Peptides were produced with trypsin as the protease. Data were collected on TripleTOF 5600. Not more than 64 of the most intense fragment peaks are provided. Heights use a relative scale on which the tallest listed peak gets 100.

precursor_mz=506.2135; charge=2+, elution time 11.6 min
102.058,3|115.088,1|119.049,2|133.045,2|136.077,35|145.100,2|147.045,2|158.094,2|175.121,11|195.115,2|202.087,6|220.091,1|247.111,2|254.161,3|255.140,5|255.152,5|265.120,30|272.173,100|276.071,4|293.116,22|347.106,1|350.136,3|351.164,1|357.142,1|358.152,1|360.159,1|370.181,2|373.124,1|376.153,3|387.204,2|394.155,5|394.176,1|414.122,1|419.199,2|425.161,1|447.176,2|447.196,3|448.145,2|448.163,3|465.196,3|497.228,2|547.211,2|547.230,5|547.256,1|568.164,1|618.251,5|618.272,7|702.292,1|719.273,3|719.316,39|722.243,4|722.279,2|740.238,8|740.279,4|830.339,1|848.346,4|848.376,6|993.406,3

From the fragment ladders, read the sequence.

Precursor m/z = 506.2135, charge = 2+, neutral mass = 1010.412 Da.

y series | from C-terminus | start H2O + H+ (19.018):
y1 175.121: +156.103 = R
y2 272.173: +97.052 = P
y3 387.204: +115.031 = D
y4 547.230: +160.026 = C(+57.02)
y5 618.272: +71.042 = A
y6 719.316: +101.044 = T
y7 848.346: +129.030 = E
The gap from the last y ion to the whole peptide (MH+) is 163.07, which corresponds to Y

The b ladder begins at 1.007 (a proton) and is read from the N-terminus:
b2 293.116: +292.109 = a gap that could be E + Y
b3 394.155: +101.039 = T
b4 465.196: +71.041 = A

This spectrum was matched to YETAC[Carbamidomethyl]DPR, which has a computed mass of 1010.413 Da.

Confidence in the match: 99%
Peak annotations: 175.121 [y1+]; 272.173 [y2+]; 387.204 [y3+]; 547.230 [y4+]; 618.272 [y5+]; 719.316 [y6+]; 360.159 [y6++]; 848.346 [y7+]; 293.116 [b2+]; 394.155 [b3+]; 465.196 [b4+]; 158.094 [y1-NH3+]; 254.161 [y2-H2O+]; 255.140 [y2-NH3+]; 702.292 [y6-NH3+]; 830.339 [y7-H2O+]; 376.153 [b3-H2O+]; 447.196 [b4-H2O+]; 722.243 [b6-H2O+]; 265.120 [a2+]; 347.106 [internal AC[Carbamidomethyl]D]; 133.045 [immonium C(cam)]; 136.077 [immonium Y]